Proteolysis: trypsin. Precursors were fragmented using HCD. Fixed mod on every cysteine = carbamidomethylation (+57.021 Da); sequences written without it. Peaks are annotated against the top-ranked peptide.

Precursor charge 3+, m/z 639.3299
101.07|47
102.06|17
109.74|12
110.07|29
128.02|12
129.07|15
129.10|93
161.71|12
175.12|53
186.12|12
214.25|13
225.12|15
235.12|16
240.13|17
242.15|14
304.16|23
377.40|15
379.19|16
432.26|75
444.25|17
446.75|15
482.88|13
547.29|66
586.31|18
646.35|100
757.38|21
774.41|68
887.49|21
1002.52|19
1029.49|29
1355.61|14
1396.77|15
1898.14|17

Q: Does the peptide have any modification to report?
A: Negative.

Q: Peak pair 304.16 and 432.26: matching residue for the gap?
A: The peaks are 128.10 apart, matching lysine (K) with residue mass 128.09.

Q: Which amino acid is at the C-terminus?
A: Arginine (R).

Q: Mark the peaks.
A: 175.12 is y(1) +R | 304.16 is y(2) +E | 432.26 is y(3) +K | 547.29 is y(4) +D | 646.35 is y(5) +V | 774.41 is y(6) +Q | 887.49 is y(7) +L | 444.25 is y(7)(2+) | 1002.52 is y(8) +D | 586.31 is b(5) | 1029.49 is b(9) | 757.38 is y(6)-NH3 | 379.19 is y(6)-NH3(2+) | 240.13 is b(2)-H2O | 242.15 is QL internal | 101.07 is imm. Q | 102.06 is imm. E

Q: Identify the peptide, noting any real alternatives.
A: KESQLQEADLQVDKER
Estimated probability: 99%
Other possibilities: none in contention

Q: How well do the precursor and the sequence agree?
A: With a calculated m/z of 639.3288, the error comes to +1.7 ppm.

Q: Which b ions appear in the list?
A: b5 and b9.

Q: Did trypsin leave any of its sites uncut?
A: The peptide has 2, after K1 and K14.